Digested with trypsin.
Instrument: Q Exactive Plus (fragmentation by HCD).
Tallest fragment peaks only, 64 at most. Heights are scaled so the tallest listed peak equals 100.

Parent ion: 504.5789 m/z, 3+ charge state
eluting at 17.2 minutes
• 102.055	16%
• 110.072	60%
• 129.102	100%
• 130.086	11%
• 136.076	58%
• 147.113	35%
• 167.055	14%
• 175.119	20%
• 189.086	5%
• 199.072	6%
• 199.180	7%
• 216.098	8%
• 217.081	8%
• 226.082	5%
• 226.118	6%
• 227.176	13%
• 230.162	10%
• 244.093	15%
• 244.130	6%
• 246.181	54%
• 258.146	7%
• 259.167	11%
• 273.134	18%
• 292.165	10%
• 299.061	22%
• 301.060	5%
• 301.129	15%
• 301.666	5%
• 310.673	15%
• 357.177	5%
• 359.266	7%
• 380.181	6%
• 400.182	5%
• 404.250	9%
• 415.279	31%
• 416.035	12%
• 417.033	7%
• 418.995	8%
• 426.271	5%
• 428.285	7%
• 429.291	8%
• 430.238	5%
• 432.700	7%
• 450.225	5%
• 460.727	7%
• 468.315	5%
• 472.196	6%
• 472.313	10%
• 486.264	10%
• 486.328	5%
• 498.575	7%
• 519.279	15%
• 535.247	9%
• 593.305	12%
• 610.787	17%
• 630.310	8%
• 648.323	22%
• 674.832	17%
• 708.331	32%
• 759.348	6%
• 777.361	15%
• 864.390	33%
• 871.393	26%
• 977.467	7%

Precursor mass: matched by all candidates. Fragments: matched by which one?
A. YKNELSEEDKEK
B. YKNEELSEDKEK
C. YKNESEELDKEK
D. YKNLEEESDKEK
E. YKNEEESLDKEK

YKNELSEEDKEK, option A. Compare the matched b and y ions: 12 for A, 10 for B, 8 for C, 9 for D and 8 for E.

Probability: 99%
Peak annotations: y1-H2O at 129.102, imm(Y) at 136.076, y1 at 147.113, y7 at 864.390, b5 at 648.323, y11 2+ at 674.832, y10 2+ at 610.787, imm(E) at 102.055, y6 at 777.361, y4 at 519.279, y1-NH3 at 130.086, b2 at 292.165, b4 at 535.247, y3 at 404.250, y5-H2O at 630.310, parent-H2O 3+ at 498.575, b7 2+ at 432.700, y8 at 977.467, y2-H2O at 258.146, y6-H2O 2+ at 380.181, y6-H2O at 759.348, internal NEL at 357.177, y11 3+ at 450.225